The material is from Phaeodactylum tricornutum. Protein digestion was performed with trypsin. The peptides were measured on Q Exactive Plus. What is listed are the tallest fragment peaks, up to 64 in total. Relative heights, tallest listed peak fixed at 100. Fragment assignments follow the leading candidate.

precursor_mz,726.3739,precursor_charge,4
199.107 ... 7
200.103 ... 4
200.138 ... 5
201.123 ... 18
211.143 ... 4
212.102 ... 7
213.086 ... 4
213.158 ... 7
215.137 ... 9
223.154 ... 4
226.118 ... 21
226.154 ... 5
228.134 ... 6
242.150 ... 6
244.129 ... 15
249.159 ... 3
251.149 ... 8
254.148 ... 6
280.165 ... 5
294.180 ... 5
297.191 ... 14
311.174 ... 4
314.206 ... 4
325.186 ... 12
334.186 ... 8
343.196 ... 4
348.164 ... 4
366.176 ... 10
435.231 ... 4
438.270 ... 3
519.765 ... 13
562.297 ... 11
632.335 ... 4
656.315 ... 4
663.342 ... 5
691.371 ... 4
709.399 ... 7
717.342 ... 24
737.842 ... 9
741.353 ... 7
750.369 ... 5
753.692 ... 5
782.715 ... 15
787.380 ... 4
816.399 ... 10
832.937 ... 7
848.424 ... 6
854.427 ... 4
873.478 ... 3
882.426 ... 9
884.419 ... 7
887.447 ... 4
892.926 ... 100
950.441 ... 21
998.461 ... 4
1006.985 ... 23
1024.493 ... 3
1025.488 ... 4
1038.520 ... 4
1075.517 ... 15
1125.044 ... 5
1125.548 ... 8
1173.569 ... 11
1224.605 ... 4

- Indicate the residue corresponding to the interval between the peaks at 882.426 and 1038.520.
  The spacing of 156.094 matches arginine (R), whose residue mass is 156.101.

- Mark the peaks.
    892.926 y14++
  717.342 y17+++
  1006.985 y16++
  226.118 b3-H2O
  950.441 y15++
  201.123 int(TV)
  782.715 y19+++
  1075.517 y17++
  244.129 b3
  519.765 y7++
  325.186 b4-H2O
  1173.569 y19++
  562.297 int(PVHLD)
  816.399 y20+++
  366.176 int(HLD)
  882.426 y6
  215.137 int(LT)
  737.842 y11++
  334.186 int(PVH)
  1125.548 y18++ 13C
  251.149 int(HL)
  199.107 int(TP)
  213.158 int(VL)
  884.419 y14-NH3++
  212.102 int(PN)
  750.369 y18+++
  1125.044 y18++
  1038.520 y7
  314.206 int(TVL)
  223.154 int(HL-CO)
  656.315 y10++
  998.461 y16-NH3++
  787.380 y12++
  343.196 b4
  435.231 int(TPVH)
  213.086 int(DP)
  438.270 b5-H2O

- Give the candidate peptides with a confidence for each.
  AATVLTPVHLDPNVYTGDRPFYWNR
Conf.: almost certain
Competing matches: none in contention

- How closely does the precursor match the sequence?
  Compared with the calculated m/z (726.3713), the error amounts to +3.5 ppm.

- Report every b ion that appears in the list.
  b3 and b4.

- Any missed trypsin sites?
  No.